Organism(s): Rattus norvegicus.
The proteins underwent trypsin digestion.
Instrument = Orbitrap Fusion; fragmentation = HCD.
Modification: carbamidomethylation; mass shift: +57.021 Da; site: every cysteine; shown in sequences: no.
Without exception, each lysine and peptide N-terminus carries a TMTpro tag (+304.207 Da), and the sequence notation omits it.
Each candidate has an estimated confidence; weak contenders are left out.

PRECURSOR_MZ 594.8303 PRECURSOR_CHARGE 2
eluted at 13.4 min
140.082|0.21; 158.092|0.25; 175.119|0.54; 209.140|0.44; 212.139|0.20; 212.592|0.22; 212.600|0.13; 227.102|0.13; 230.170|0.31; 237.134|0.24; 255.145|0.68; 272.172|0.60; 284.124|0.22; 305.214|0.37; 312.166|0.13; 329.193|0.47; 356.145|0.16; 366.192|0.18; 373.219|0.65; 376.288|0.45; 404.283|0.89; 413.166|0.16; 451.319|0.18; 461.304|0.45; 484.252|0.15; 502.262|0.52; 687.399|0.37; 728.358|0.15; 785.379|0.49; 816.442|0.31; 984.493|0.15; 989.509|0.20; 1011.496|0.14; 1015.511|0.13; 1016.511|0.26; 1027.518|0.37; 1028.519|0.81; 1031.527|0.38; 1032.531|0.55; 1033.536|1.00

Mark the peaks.
158.092 (y1-NH3), 175.119 (y1), 227.102 (int. PE), 255.145 (y2-NH3), 272.172 (y2), 284.124 (int. GPE), 305.214 (cleaved tag), 356.145 (int. PEE), 373.219 (y3), 376.288 (a1), 404.283 (b1), 413.166 (int. GPEE), 461.304 (b2), 484.252 (y4-H2O), 502.262 (y4), 687.399 (b4), 728.358 (y6), 785.379 (y7), 816.442 (b5)

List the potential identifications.
VGPEETPR
Match confidence: 99%
Competing matches: none found

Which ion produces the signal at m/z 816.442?
That's b5 at m/z 816.442, in other words the first 5 residues (VGPEE), charge 1+.

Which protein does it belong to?
Glutamate receptor ionotropic, kainate 5 (Grik5, Q63273), residues 120 to 127.

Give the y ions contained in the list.
y1, y2, y3, y4, y6 and y7.

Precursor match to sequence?
Theory gives m/z 594.8308; the error is then -0.9 ppm.